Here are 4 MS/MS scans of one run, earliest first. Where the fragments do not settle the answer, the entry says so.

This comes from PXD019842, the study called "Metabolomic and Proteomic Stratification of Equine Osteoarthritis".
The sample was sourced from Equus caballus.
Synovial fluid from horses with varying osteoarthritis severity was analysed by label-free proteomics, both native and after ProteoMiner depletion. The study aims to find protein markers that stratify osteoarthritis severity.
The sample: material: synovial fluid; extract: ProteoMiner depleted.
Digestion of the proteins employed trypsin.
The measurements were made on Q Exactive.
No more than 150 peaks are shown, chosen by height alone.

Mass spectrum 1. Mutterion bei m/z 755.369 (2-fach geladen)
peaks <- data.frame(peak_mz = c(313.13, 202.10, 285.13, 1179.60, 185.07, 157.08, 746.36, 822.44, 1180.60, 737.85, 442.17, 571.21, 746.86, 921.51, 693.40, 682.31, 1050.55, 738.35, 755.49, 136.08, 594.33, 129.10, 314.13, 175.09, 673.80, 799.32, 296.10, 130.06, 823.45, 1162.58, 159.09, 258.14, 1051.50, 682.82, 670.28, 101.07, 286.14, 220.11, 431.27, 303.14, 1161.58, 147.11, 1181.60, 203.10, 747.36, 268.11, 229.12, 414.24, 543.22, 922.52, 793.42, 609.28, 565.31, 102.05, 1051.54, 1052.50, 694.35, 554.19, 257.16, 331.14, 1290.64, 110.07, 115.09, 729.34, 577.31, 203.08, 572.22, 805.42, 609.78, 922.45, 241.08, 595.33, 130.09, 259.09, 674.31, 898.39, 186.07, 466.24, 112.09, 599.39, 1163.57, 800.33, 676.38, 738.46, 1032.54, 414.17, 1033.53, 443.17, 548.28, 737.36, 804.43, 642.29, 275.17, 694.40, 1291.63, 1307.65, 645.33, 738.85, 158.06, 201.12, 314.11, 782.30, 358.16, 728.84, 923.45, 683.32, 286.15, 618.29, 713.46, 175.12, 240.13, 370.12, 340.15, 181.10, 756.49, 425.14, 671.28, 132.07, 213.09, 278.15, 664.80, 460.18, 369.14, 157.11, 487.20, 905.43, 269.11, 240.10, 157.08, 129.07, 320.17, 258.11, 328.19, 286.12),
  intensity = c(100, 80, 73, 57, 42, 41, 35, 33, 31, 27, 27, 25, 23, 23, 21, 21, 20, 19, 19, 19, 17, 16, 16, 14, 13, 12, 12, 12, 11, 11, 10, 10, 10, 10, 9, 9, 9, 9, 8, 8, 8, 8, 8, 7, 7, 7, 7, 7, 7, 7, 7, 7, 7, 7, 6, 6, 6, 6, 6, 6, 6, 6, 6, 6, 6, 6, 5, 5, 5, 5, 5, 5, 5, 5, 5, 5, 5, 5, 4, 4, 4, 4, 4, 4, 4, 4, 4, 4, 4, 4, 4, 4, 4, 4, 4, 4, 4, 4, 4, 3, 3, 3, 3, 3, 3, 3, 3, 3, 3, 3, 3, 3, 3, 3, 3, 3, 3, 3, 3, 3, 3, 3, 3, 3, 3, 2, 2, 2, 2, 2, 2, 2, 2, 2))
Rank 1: W[Oxidation]QEEVEVYRQK
ID confidence: probable, 90%
Elemental formula: C67H100N18O22; Intensity explained: 60%; Source protein: Apolipoprotein A-I (APOA1, A0A9L0RR06); Location: 131-141
Ions assigned:
* 101.07 = Q immonium
* 102.05 = E immonium
* 112.09 = R-NH3 immonium
* 129.10 = y1-H2O
* 130.09 = y1-NH3
* 136.08 = Y immonium
* 147.11 = y1
* 159.09 = W immonium
* 175.09 = a1
* 201.12 = internal EV-CO
* 229.12 = internal EV
* 240.10 = internal QE-H2O
* 241.08 = internal EE-H2O
* 257.16 = y2-H2O
* 258.11 = internal QE
* 258.14 = y2-NH3
* 259.09 = internal EE
* 275.17 = y2
* 303.14 = a2
* 313.13 = b2-H2O
* 314.11 = b2-NH3
* 314.13 = b2-H2O 13C
* 320.17 = internal YR
* 328.19 = internal VEV
* 331.14 = b2
* 340.15 = internal EEV-H2O
* 358.16 = internal EEV
* 414.24 = y3-NH3
* 431.27 = y3
* 442.17 = b3-H2O
* 443.17 = b3-H2O 13C
* 460.18 = b3
* 487.20 = internal EEVE
* 548.28 = internal EVYR
* 571.21 = b4-H2O
* 572.22 = b4-H2O 13C
* 577.31 = y4-NH3
* 594.33 = y4
* 595.33 = y4 13C
* 609.28 = b9-H2O²⁺
* 609.78 = b9-H2O²⁺ 13C
* 618.29 = b9²⁺
* 645.33 = y10-H2O²⁺
* 670.28 = b5-H2O
* 671.28 = b5-H2O 13C
* 673.80 = b10-NH3²⁺
* 674.31 = b10-NH3²⁺ 13C
* 676.38 = y5-NH3
* 682.31 = b10²⁺
* 682.82 = b10²⁺ 13C
* 683.32 = b10²⁺ 13C2
* 693.40 = y5
* 694.40 = y5 13C
* 746.36 = parent-H2O²⁺
* 746.86 = parent-H2O²⁺ 13C
* 747.36 = parent-H2O²⁺ 13C2
* 799.32 = b6-H2O
* 800.33 = b6-H2O 13C
* 804.43 = y6-H2O
* 805.42 = y6-NH3
* 822.44 = y6
* 823.45 = y6 13C
* 898.39 = b7-H2O
* 921.51 = y7
* 922.52 = y7 13C
* 1032.54 = y8-H2O
* 1033.53 = y8-NH3
* 1050.55 = y8
* 1161.58 = y9-H2O
* 1162.58 = y9-NH3
* 1179.60 = y9
* 1180.60 = y9 13C
* 1181.60 = y9 13C2
* 1290.64 = y10-NH3
* 1307.65 = y10

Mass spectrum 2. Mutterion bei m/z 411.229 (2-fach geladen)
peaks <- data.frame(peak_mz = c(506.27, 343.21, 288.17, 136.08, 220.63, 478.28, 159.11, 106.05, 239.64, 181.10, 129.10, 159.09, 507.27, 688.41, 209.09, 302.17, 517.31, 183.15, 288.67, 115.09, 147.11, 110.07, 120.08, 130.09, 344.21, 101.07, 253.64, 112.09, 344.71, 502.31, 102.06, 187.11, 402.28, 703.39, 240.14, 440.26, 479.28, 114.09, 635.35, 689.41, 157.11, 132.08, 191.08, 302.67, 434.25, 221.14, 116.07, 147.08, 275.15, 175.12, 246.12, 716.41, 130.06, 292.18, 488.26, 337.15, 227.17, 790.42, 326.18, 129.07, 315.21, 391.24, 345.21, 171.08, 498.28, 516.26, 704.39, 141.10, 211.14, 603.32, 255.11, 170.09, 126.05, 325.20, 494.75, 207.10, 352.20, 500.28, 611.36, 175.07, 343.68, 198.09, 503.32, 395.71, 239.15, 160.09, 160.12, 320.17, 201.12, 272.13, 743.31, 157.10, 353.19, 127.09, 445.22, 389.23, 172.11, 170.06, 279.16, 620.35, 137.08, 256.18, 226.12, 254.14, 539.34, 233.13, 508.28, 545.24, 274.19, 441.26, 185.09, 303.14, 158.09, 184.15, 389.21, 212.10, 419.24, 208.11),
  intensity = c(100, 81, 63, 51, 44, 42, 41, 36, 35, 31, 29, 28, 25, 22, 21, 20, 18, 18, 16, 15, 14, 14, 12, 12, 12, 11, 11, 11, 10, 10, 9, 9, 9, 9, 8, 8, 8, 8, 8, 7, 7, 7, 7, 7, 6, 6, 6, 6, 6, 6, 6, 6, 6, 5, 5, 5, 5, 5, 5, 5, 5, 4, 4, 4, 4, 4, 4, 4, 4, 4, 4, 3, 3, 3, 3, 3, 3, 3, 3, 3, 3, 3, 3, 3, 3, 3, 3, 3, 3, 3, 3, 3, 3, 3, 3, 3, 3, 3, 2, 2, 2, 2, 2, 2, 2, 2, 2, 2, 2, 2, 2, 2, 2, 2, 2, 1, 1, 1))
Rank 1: SVRYPIS
ID confidence: likely, 80%
Ions assigned:
* 106.05 = y1
* 112.09 = R-NH3 immonium
* 136.08 = Y immonium
* 137.08 = Y immonium 13C
* 159.11 = a2
* 160.12 = a2 13C
* 187.11 = b2
* 201.12 = y2-H2O
* 253.64 = b4²⁺
* 254.14 = b4²⁺ 13C
* 302.17 = b5²⁺
* 302.67 = b5²⁺ 13C
* 315.21 = a3
* 325.20 = b3-H2O
* 326.18 = b3-NH3
* 343.21 = b3
* 344.21 = b3 13C
* 419.24 = internal VRY
* 478.28 = a4
* 479.28 = a4 13C
* 488.26 = b4-H2O
* 506.27 = b4
* 507.27 = b4 13C
* 508.28 = b4 13C2
* 603.32 = b5
* 635.35 = y5
* 688.41 = a6
* 689.41 = a6 13C
* 716.41 = b6

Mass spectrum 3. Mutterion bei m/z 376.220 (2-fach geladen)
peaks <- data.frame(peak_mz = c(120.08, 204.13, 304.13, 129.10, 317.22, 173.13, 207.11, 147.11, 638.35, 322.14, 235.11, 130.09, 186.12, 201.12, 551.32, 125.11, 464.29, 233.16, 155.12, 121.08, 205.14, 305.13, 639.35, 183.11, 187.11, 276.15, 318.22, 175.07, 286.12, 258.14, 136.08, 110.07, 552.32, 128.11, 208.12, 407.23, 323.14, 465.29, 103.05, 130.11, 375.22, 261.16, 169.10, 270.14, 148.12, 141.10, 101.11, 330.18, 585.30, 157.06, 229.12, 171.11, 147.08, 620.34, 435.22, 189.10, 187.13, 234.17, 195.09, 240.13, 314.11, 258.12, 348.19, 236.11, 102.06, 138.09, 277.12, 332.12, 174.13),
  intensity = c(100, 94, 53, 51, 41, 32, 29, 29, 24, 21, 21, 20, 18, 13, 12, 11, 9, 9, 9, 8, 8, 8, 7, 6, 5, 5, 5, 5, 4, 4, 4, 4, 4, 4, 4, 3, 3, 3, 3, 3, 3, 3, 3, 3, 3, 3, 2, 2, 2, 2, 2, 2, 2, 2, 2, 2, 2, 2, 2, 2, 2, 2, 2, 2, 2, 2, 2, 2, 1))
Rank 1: LSSFIGK
ID confidence: confident, 99%
Elemental formula: C35H58N8O10; Intensity explained: 90%; Source protein: Vitamin D-binding protein (GC, F6T0P6); Location: 410-416; Specificity: one end was not made by the enzyme
Ions assigned:
* 101.11 = K immonium
* 120.08 = F immonium
* 121.08 = F immonium 13C
* 129.10 = y1-H2O
* 130.09 = y1-NH3
* 130.11 = y1-H2O 13C
* 147.08 = internal SS-CO
* 147.11 = y1
* 148.12 = y1 13C
* 157.06 = internal SS-H2O
* 171.11 = internal IG
* 173.13 = a2
* 174.13 = a2 13C
* 175.07 = internal SS
* 183.11 = b2-H2O
* 186.12 = y2-H2O
* 187.11 = y2-NH3
* 187.13 = y2-H2O 13C
* 201.12 = b2
* 204.13 = y2
* 205.14 = y2 13C
* 207.11 = internal SF-CO
* 208.12 = internal SF-CO 13C
* 233.16 = internal FI-CO
* 234.17 = internal FI-CO 13C
* 235.11 = internal SF
* 236.11 = internal SF 13C
* 261.16 = internal FI
* 270.14 = b3-H2O
* 304.13 = internal SSF-H2O
* 305.13 = internal SSF-H2O 13C
* 317.22 = y3
* 318.22 = y3 13C
* 322.14 = internal SSF
* 323.14 = internal SSF 13C
* 330.18 = internal SFI-H2O
* 348.19 = internal SFI
* 407.23 = a4
* 435.22 = b4
* 464.29 = y4
* 465.29 = y4 13C
* 551.32 = y5
* 552.32 = y5 13C
* 620.34 = y6-H2O
* 638.35 = y6
* 639.35 = y6 13C

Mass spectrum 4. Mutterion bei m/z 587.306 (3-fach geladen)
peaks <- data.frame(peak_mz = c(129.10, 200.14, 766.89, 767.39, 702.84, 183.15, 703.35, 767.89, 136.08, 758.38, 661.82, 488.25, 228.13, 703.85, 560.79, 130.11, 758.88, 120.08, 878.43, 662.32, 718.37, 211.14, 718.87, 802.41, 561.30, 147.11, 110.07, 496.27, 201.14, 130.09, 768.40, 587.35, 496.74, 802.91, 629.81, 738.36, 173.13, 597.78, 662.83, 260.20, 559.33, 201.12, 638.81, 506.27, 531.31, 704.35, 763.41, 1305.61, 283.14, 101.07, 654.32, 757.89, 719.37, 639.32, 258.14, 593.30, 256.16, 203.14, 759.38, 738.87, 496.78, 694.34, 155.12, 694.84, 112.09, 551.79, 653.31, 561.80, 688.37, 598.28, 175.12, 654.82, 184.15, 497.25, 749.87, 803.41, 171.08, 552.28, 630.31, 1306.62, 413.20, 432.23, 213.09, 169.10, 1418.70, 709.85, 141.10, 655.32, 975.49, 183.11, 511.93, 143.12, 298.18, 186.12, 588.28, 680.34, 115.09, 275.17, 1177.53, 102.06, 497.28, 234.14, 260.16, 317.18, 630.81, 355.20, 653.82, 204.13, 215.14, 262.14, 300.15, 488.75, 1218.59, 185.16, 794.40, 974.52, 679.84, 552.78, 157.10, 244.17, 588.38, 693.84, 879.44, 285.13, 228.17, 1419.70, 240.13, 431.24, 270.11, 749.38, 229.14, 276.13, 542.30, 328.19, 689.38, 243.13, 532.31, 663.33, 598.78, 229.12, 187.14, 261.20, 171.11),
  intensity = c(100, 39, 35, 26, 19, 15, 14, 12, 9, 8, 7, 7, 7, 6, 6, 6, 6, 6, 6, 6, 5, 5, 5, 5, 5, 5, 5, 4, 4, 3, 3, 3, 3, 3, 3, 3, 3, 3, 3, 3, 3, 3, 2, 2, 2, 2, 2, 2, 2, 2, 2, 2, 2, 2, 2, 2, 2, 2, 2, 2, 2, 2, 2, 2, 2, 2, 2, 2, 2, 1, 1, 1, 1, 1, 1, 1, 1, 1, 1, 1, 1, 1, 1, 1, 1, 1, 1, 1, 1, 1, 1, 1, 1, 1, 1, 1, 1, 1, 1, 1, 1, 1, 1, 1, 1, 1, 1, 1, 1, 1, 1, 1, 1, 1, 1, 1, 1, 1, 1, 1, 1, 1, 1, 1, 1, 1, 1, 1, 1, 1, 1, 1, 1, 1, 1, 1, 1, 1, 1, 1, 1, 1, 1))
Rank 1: [Carbamidomethyl]-VAPLSDEFREGARQK
ID confidence: probable, 90%
Elemental formula: C75H122N24O25; Intensity explained: 70%; Source protein: Apolipoprotein A-I (APOA1, A0A3Q2KK07); Location: 120-134
Ions assigned:
* 101.07 = Q immonium
* 102.06 = E immonium
* 112.09 = R-NH3 immonium
* 120.08 = F immonium
* 129.10 = a1
* 130.09 = y1-NH3
* 130.11 = a1 13C
* 141.10 = internal AP-CO
* 147.11 = y1
* 157.10 = b1
* 169.10 = internal AP
* 173.13 = internal LS-CO
* 183.11 = internal LS-H2O
* 183.15 = internal PL-CO
* 184.15 = internal PL-CO 13C
* 200.14 = a2
* 201.12 = internal LS
* 201.14 = a2 13C
* 211.14 = internal PL
* 228.13 = b2
* 229.14 = b2 13C
* 258.14 = y2-NH3
* 275.17 = y2
* 298.18 = internal PLS
* 413.20 = internal PLSD
* 496.27 = y8²⁺
* 542.30 = y5-NH3
* 551.79 = y9-H2O²⁺
* 559.33 = y5
* 560.79 = y9²⁺
* 561.30 = y9²⁺ 13C
* 561.80 = y9²⁺ 13C2
* 629.81 = b11²⁺
* 630.31 = b11²⁺ 13C
* 630.81 = b11²⁺ 13C2
* 653.31 = y11-NH3²⁺
* 653.82 = y11-NH3²⁺ 13C
* 661.82 = y11²⁺
* 662.32 = y11²⁺ 13C
* 662.83 = y11²⁺ 13C2
* 663.33 = y11²⁺ 13C3
* 688.37 = y6
* 689.38 = y6 13C
* 709.85 = y12-NH3²⁺
* 718.37 = y12²⁺
* 718.87 = y12²⁺ 13C
* 719.37 = y12²⁺ 13C2
* 757.89 = y13-H2O²⁺
* 758.38 = y13-NH3²⁺
* 758.88 = y13-NH3²⁺ 13C
* 759.38 = y13-NH3²⁺ 13C2
* 766.89 = y13²⁺
* 767.39 = y13²⁺ 13C
* 767.89 = y13²⁺ 13C2
* 768.40 = y13²⁺ 13C3
* 802.41 = y14²⁺
* 802.91 = y14²⁺ 13C
* 803.41 = y14²⁺ 13C2
* 974.52 = y8-NH3
* 1218.59 = y10-NH3
* 1305.61 = y11-NH3
* 1306.62 = y11-NH3 13C
* 1418.70 = y12-NH3
* 1419.70 = y12-NH3 13C